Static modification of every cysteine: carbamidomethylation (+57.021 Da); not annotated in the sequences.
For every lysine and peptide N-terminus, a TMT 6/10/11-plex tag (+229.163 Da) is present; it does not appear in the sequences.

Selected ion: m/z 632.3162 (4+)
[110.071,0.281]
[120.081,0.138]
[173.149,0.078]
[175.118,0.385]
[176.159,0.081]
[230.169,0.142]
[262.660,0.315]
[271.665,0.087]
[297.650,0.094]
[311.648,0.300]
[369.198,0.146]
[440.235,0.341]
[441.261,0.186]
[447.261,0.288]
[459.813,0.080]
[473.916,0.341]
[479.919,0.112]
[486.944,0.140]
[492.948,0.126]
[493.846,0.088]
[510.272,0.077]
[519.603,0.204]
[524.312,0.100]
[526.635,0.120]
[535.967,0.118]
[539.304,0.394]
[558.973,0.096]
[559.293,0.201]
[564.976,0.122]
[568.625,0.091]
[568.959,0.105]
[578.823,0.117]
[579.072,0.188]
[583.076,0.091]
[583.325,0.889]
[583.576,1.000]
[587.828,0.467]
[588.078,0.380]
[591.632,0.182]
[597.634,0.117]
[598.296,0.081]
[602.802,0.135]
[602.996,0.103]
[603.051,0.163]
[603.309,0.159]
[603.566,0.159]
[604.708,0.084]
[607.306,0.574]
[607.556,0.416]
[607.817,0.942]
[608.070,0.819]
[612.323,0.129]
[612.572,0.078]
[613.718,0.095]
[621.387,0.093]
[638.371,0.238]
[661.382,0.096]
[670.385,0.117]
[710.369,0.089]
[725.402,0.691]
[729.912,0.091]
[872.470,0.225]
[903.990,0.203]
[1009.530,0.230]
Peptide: S[Phospho]RS[Phospho]PVKEDHFSVVAGHR (99%)
Chemical formula: C98[13C]8H172N30[15N]2O35P2; Calculated mass: 2525.2347 Da; Explained intensity: 38%; Bond coverage: 9 of 16; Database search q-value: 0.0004; Species: Danio rerio
Assigned peaks:
[110.071,0.281] imm. H
[120.081,0.138] imm. F
[173.149,0.078] ?
[175.118,0.385] y1
[176.159,0.081] ?
[230.169,0.142] tag ion
[262.660,0.315] ?
[271.665,0.087] ?
[297.650,0.094] ?
[311.648,0.300] b3-H3PO4++
[369.198,0.146] y3
[440.235,0.341] y4
[441.261,0.186] ?
[447.261,0.288] ?
[459.813,0.080] ?
[473.916,0.341] ?
[479.919,0.112] ?
[486.944,0.140] ?
[492.948,0.126] ?
[493.846,0.088] ?
[510.272,0.077] ?
[519.603,0.204] ?
[524.312,0.100] ?
[526.635,0.120] ?
[535.967,0.118] ?
[539.304,0.394] y5
[558.973,0.096] ?
[559.293,0.201] ?
[564.976,0.122] ?
[568.625,0.091] ?
[568.959,0.105] ?
[578.823,0.117] ?
[579.072,0.188] ?
[583.076,0.091] ?
[583.325,0.889] ?
[583.576,1.000] ?
[587.828,0.467] ?
[588.078,0.380] ?
[591.632,0.182] ?
[597.634,0.117] ?
[598.296,0.081] ?
[602.802,0.135] ?
[602.996,0.103] y14+++
[603.051,0.163] ?
[603.309,0.159] ?
[603.566,0.159] ?
[604.708,0.084] ?
[607.306,0.574] ?
[607.556,0.416] ?
[607.817,0.942] precursor-H3PO4++++
[608.070,0.819] precursor-H3PO4++++ isotope
[612.323,0.129] ?
[612.572,0.078] ?
[613.718,0.095] ?
[621.387,0.093] ?
[638.371,0.238] y6
[661.382,0.096] ?
[670.385,0.117] ?
[710.369,0.089] b8-H3PO4++
[725.402,0.691] y7
[729.912,0.091] ?
[872.470,0.225] y8
[903.990,0.203] y14++
[1009.530,0.230] y9

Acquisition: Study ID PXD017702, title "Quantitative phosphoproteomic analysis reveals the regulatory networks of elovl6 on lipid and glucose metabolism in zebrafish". Species: Danio rerio. Sample conditions: material: liver; extract: IMAC phosphopeptide enrichment; tmt mix: wild type and elovl6 knockout livers. Peptides were generated by digestion with trypsin. Fragmentation was carried out by HCD, with Q Exactive Plus as the instrument.